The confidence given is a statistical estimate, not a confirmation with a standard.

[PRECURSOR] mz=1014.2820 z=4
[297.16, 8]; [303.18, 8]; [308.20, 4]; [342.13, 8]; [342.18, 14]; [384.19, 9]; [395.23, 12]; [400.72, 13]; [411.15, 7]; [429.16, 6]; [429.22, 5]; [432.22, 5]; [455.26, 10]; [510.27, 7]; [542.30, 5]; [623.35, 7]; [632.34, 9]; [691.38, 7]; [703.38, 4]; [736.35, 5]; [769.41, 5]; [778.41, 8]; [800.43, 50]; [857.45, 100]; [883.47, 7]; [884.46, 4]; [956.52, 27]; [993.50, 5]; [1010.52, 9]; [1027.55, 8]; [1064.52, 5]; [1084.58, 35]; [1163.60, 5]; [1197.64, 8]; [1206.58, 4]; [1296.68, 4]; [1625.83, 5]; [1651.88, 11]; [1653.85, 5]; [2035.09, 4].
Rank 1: AAQALSVQDK[GG]GLGGLQPAQSPPLSPEDSLGAVGPASLEQR
Reliability: 90%
Other candidates: none
Molecular formula: C173H285N51O61; Calculated mass: 4053.0767 Da; Precursor mass error: +5.5 ppm; Backbone bonds with an ion: 17 of 39; From protein: Reduced folate transporter (SLC19A1, P41440); Protein's organism: Homo sapiens; Neutral mass: 4053.099 Da; Residues the ladder does not order: A1-A4, V7-Q8, K10-Q16, P17-S20, P21-S24, P25-L29, S36-L37, Q39-R40
Labelled peaks:
- 303.18: y2 +QR
- 432.22: y3 +E
- 632.34: y5 +SL
- 703.38: y6 +A
- 800.43: y7 +P
- 400.72: y7^2
- 857.45: y8 +G
- 429.22: y8^2
- 956.52: y9 +V
- 1027.55: y10 +A
- 1084.58: y11 +G
- 1625.83: y16
- 1010.52: y20^2
- 342.18: b4
- 455.26: b5 +L
- 542.30: b6 +S
- 769.41: b8 +VQ
- 884.46: b9 +D
- 1651.88: b16
- 623.35: b7-18
- 297.16: int QPA
- 308.20: int PPL
- 342.13: int PED
- 384.19: int PAQS
- 395.23: int SPPL
- 429.16: int SPED

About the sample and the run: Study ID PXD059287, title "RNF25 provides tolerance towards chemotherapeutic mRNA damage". organism=Homo sapiens. The sample: strain: HAP1; material: cells; dose: 5 µM; time: 4 hours; extract: diGly (ubiquitin remnant) peptide enrichment. Proteins were proteolysed with trypsin. Run on Q Exactive Plus, fragmented with HCD.